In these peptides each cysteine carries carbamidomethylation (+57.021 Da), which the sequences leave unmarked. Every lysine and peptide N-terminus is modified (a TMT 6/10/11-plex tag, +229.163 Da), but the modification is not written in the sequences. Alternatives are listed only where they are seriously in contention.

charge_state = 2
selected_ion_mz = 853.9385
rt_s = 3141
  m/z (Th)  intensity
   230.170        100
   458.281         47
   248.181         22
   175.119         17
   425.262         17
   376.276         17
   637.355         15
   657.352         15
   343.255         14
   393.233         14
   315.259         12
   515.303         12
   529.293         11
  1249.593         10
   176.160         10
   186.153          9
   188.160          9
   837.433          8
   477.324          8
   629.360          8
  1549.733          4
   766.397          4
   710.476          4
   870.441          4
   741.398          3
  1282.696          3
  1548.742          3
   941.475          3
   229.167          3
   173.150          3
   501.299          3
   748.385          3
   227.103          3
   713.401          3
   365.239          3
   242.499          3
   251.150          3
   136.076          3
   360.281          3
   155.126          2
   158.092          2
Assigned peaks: y1+ (376.276) | y2+ (477.324) | y3+ (637.355) | y4+ (766.397) | y5+ (837.433) | y9+ (1249.593) | b1+ (343.255) | b2+ (458.281) | b3+ (515.303) | b5+ (741.398) | b6+ (870.441) | b7+ (941.475) | y4-H2O+ (748.385) | a1+ (315.259) | a5+ (713.401) | intact tag (230.170)
Assignment: LDGPEEAECTK - confident
Elemental formula: C66[13C]8H121N15[15N]2O26S | Calculated monoisotopic mass: 1705.8598 Da | Intensity explained: 60% | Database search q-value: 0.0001

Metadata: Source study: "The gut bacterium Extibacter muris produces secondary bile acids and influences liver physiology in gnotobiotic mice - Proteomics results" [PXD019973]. The sample derives from Mus musculus. Protease: trypsin. Spectrometer: Q Exactive HF.